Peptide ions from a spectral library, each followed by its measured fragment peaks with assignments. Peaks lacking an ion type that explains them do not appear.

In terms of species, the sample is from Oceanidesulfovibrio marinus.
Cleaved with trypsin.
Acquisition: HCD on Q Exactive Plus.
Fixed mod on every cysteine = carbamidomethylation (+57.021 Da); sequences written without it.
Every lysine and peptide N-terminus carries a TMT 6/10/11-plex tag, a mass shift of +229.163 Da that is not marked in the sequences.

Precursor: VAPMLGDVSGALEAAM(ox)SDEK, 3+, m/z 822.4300
1227.663	20 <b11>
1012.574	21 <b8>
996.486	19 <y7>
925.449	21 <y6>
913.501	59 <b7>
861.450	24 <y6-CH4SO>
854.410	24 <y5>
707.377	73 <y4>
628.370	24 <b4>
620.345	41 <y3>
505.318	45 <y2>
400.275	35 <b2>
376.275	100 <y1>
286.139	18 <int LGD>
230.170	53 <cleaved tag>
Probability: 99%

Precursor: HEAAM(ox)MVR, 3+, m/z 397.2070
638.346	17 <b4>
630.340	17 <y6-CH4SO>
623.301	17 <y5>
567.310	16 <b3>
559.301	55 <y5-CH4SO>
552.263	14 <y4>
496.270	47 <b2>
488.264	56 <y4-CH4SO>
405.227	40 <y3>
393.193	11 <b5++>
375.872	19 <prec-CH4SO+++>
367.228	100 <b1>
339.233	16 <a1>
319.677	24 <b4++>
284.157	80 <b3++>
274.186	18 <y2>
248.639	93 <b2++>
230.170	34 <cleaved tag>
184.118	29 <b1++>
175.119	36 <y1>
110.072	13 <immonium H>
102.055	54 <immonium E>
Probability: 98%

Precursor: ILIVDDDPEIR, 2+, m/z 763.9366
1239.667	3 <b9>
1184.615	5 <y10>
1071.529	3 <y9>
1013.572	38 <b7>
958.448	3 <y8>
898.544	8 <b6>
859.376	1 <y7>
783.517	8 <b5>
744.353	4 <y6>
668.490	5 <b4>
629.325	7 <y5>
569.422	15 <b3>
514.298	100 <y4>
497.272	4 <y4-NH3>
456.338	17 <b2>
343.254	19 <b1>
340.186	1 <int PEI>
315.259	9 <a1>
288.203	32 <y2>
271.176	3 <y2-NH3>
230.170	21 <cleaved tag>
227.103	3 <int PE>
175.119	14 <y1>
Probability: 99%